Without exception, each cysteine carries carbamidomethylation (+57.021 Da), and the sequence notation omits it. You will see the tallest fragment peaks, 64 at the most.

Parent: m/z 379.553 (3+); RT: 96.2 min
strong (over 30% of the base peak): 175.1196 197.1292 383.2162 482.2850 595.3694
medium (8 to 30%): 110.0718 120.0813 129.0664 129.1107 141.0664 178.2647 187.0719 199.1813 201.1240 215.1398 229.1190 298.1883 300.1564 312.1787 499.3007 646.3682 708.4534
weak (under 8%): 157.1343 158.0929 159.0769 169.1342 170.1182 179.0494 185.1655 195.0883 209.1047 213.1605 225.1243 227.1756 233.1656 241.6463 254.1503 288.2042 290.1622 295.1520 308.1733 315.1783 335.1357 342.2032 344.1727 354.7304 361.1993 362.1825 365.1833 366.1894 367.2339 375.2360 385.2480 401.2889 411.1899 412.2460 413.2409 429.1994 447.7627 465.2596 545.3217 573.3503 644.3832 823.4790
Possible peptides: {"EIADLLVAHR": "confident"}
Modified residues: none
Chemical formula: C50H85N15O15
Theoretical neutral mass: 1135.6350 Da
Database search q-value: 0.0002
Source protein: Probable aspartate aminotransferase protein (RHE_PF00273, Q2JZ23)
Organism: Rhizobium etli
Measured neutral mass: 1135.637 Da
Labelled peaks: [(482.29, "y4"), (383.22, "y3"), (595.37, "y5"), (175.12, "y1"), (215.14, "a2"), (300.16, "int(IAD)"), (201.12, "int(DL-CO)"), (110.07, "imm. H"), (229.12, "int(DL)"), (312.18, "y2"), (199.18, "int(LL-CO)"), (708.45, "y6"), (187.07, "int(AD)"), (298.19, "y5 2+"), (227.18, "int(LL)"), (411.19, "b4-H2O"), (342.20, "int(DLL)"), (241.65, "y4 2+"), (308.17, "int(VAH)"), (225.12, "b2-H2O"), (185.17, "int(LV-CO)"), (354.73, "y6 2+"), (159.08, "int(AD-CO)"), (209.10, "int(AH)"), (413.24, "int(IADL)"), (295.15, "y2-NH3"), (823.48, "y7"), (412.25, "y7 2+"), (465.26, "y4-NH3"), (366.19, "y3-NH3"), (447.76, "y8 2+"), (213.16, "int(LV)"), (158.09, "y1-NH3"), (429.20, "b4")]

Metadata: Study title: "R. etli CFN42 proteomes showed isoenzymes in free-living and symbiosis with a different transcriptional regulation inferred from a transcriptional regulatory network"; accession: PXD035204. Derived from Rhizobium etli CFN 42. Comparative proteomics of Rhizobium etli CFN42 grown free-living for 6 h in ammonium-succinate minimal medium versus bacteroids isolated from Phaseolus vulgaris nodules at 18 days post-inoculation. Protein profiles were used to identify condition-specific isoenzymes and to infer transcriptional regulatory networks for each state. Peptides were produced with trypsin as the protease. Instrument used: LTQ. Fragmentation used: HCD.